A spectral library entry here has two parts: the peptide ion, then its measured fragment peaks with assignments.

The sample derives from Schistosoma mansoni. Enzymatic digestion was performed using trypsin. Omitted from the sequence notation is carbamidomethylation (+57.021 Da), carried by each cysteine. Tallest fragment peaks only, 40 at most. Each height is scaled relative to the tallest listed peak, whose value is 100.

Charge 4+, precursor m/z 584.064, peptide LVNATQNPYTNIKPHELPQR
175.119 31 y1
183.113 11
185.165 22 a2
199.181 7
200.139 8
201.123 34
213.160 8 b2
215.139 7
216.097 10 internal TN
229.118 13
249.159 22
263.138 21
265.118 8 internal YT
400.226 13 y3
448.215 8
476.215 7 internal NPYT
502.249 9
513.316 11 y4
595.282 19
642.352 12 y5
659.348 11
674.400 9
710.311 19
773.377 8
779.414 12 y6
799.419 14
806.414 9
825.339 29
859.447 14 y7-NH3
876.469 100 y7
886.462 9
889.453 10
890.453 32
904.467 12
938.421 23
943.465 15
986.512 8
1004.562 23 y8
1332.738 18 y11
1592.856 23 y13
Confidence: firm, 99%

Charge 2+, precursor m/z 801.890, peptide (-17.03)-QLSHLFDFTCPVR
120.081 54 imm F
129.102 30
130.086 13
136.076 34
147.113 17
157.134 13
169.133 9
173.128 9
175.119 34 y1
185.129 10
187.144 9
197.128 10 a2
201.123 14
215.139 11
229.118 12
279.097 10
289.162 12
317.175 16
369.250 10
371.166 15
374.171 15
421.218 31 a4
449.214 36 b4
562.302 10 b5
669.407 26
691.352 38 b6-H2O
746.377 14 y12^2
779.388 26 y6
807.391 9
838.421 20
861.408 12
894.413 24 y7
964.501 13
969.527 100
1024.491 9
1041.481 50 y8
1081.525 10
1082.559 10
1154.567 34 y9
1176.557 12
Confidence: firm, 99%

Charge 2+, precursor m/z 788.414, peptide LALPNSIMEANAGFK
110.068 98
120.081 78 imm F
129.102 81 y1-H2O
130.086 33 y1-NH3
136.076 64
147.113 45 y1
157.133 30 a2
159.091 35
169.133 16
173.128 25 internal SI-CO
175.119 53
183.149 21 internal LP-CO
185.128 68 b2
187.144 40
197.129 21
201.124 28 internal SI
211.144 20 internal LP
212.103 59 internal PN
215.139 28
229.117 16
251.149 16
263.139 56
281.124 23 internal PNS-H2O
288.203 20
294.181 17 y2
299.135 41 internal PNS
303.213 29
351.202 22 y3
367.197 38
422.241 24 y4
536.283 22 y5
607.322 39 y6
736.363 42 y7
867.401 100 y8
980.488 26 y9
1067.520 57 y10
1181.557 35 y11
1278.616 20 y12
1279.608 29 y12 iso1
1645.834 16
Confidence: firm, 99%